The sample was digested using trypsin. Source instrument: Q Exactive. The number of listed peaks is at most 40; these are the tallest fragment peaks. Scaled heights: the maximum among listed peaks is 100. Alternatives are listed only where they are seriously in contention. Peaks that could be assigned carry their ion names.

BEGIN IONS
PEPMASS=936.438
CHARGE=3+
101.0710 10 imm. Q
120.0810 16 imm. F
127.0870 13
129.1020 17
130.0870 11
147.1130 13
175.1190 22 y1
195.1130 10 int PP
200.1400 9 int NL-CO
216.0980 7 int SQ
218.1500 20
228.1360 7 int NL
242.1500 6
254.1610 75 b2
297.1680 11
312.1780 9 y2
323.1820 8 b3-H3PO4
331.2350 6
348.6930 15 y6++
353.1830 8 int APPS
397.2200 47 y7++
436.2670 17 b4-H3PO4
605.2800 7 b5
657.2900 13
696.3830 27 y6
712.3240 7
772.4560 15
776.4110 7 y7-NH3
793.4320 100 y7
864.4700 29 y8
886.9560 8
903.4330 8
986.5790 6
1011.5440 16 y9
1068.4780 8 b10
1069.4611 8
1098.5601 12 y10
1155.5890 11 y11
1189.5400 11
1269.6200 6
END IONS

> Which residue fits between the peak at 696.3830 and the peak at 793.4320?
Here the gap is 97.0490, a match for proline (P) with its residue mass of 97.0528.

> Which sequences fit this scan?
RPS[Phospho]IATTSSSQNLDNGSFAPPSSIHR
Match confidence: highly likely, 95%

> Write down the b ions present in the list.
b2, b5 and b10.

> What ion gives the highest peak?
At m/z 793.4320: y7, corresponding to the last 7 residues (PPSSIHR), charge 1+.

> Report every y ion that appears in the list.
y1, y2, y6, y7, y8, y9, y10 and y11.

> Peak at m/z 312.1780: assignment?
m/z 312.1780 is labelled y2, which refers to the last 2 residues (HR), charge 1+.